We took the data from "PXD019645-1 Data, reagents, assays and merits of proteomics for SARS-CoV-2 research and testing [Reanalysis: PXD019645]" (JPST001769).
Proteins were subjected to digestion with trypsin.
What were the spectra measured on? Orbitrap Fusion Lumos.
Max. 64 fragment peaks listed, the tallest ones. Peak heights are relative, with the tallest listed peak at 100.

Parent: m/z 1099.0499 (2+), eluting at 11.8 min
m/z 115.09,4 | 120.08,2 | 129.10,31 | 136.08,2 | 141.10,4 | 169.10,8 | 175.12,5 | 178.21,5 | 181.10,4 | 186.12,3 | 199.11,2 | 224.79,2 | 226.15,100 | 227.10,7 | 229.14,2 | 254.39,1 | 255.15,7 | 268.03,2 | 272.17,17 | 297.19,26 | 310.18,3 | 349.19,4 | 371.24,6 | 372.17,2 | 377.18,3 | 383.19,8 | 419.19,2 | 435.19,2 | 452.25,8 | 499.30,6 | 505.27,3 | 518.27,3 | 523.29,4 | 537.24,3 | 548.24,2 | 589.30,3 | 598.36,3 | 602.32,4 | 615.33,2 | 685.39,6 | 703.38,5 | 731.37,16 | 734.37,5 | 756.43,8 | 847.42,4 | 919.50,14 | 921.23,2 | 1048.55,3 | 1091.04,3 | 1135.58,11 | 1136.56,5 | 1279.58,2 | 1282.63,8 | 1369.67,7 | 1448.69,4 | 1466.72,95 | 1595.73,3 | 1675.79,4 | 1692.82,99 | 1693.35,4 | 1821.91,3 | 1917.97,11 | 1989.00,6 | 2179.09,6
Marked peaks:
y1 +R: 175.12
y2 +P: 272.17
y3 +V: 371.24
y4 +Q: 499.30
y5 +V: 598.36
y6 +S: 685.39
y7 +A: 756.43
y8 +Y: 919.50
y9 +E: 1048.55
y10 +S: 1135.58
y11 +F: 1282.63
y12 +S: 1369.67
y13 +P: 1466.72
y15 +PE: 1692.82
y17 +PK: 1917.97
y18 +A: 1989.00
b4: 377.18
b5 +K: 505.27
b6 +P: 602.32
b7 +E: 731.37
y2-17: 255.15
y15-17: 1675.79
a2: 181.10
a4: 349.19
a7: 703.38
internal PA-28: 141.10
internal PA: 169.10
internal PE-28: 199.11
internal PK: 226.15
internal PE: 227.10
internal APK: 297.19
internal PSFS: 419.19
internal PKPE: 452.25
internal PSFSE: 548.24
immonium F: 120.08
immonium Y: 136.08
Candidates, best first:
#1 [Gln->pyro-Glu]-QPAPKPEPSFSEYASVQVPR 0.99
Mods: cyclisation to pyroglutamate on the N-terminus | Chemical formula: C100H149N25O31 | Error: +0.1 ppm | Share of listed intensity explained: 81% | Backbone bonds with an ion: 18 of 19 | Residues whose order the peaks leave open: Q1-P2